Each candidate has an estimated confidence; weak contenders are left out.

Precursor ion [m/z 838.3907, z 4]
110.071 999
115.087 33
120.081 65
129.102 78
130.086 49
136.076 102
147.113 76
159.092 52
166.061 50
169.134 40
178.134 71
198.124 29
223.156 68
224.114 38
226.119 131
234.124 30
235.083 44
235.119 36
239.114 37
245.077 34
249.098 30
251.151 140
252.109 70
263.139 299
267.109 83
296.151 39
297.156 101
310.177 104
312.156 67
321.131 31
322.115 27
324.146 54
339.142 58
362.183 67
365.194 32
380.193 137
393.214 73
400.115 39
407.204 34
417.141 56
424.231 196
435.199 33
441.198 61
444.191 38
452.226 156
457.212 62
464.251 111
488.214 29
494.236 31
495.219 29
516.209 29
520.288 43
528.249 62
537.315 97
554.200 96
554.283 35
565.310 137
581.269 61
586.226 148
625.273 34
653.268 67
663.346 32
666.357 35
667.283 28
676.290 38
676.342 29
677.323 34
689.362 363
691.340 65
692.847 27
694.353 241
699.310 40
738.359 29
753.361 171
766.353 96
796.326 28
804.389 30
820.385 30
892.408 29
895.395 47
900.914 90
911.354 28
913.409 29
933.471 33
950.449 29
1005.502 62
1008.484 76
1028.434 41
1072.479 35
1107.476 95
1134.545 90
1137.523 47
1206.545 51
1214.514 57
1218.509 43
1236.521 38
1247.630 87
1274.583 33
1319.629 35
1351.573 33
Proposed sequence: LSNHLEPVDELHWDDVIHEGFDPQAM(ox)YK (99%)
Modified residues: oxidation on M26
Calculated mass: 3349.5350 Da
Error: -0.4 ppm
Protein match: Tyrosinase copper-binding domain-containing protein (O3P69_015327, A0AAW0T520)
Residues: 253-280
Taxon: Scylla paramamosain
Observed mass: 3349.534 Da
Order not fixed by the main ion series: L1-H4, P7-D9, W13-D15, I17-E19, G20-D22, P23-Q24
Peak annotations: 147.113 y1 +K | 310.177 y2 +Y | 457.212 y3 +M(ox) | 528.249 y4 +A | 753.361 y6 +PQ | 1072.479 y9 +GFD | 452.226 b4 | 565.310 b5 +L | 694.353 b6 +E | 1005.502 b9 +PVD | 1134.545 b10 +E | 1247.630 b11 +L | 692.847 b12++ +H | 900.914 b15++ +WDD | 950.449 b16++ +V | 129.102 y1-H2O | 130.086 y1-NH3 | 393.214 y3-CH4SO | 464.251 y4-CH4SO | 689.362 y6-CH4SO | 804.389 y7-CH4SO | 1008.484 y9-CH4SO | 1137.523 y10-CH4SO | 1274.583 y11-CH4SO | 297.156 b3-H2O | 435.199 b4-NH3 | 676.342 b6-H2O | 677.323 b6-NH3 | 892.408 b15-NH3++ | 424.231 a4 | 537.315 a5 | 666.357 a6 | 312.156 int. PVD | 321.131 int. SNH-H2O | 339.142 int. SNH | 362.183 int. HLE-H2O | 365.194 int. NHL | 380.193 int. HLE | 417.141 int. WDD | 441.198 int. EPVD | 444.191 int. PQAM(ox) | 488.214 int. FDPQ | 494.236 int. NHLE | 495.219 int. DELH | 516.209 int. WDDV | 554.200 int. HWDD | 554.283 int. PVDEL | 691.340 int. PVDELH | 110.071 Imm-H | 120.081 Imm-F | 136.076 Imm-Y | 159.092 Imm-W

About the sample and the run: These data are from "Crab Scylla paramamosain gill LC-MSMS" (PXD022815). Sample from Scylla paramamosain. The enzyme used for digestion was trypsin. MS/MS on Orbitrap Fusion Lumos, fragmentation by HCD.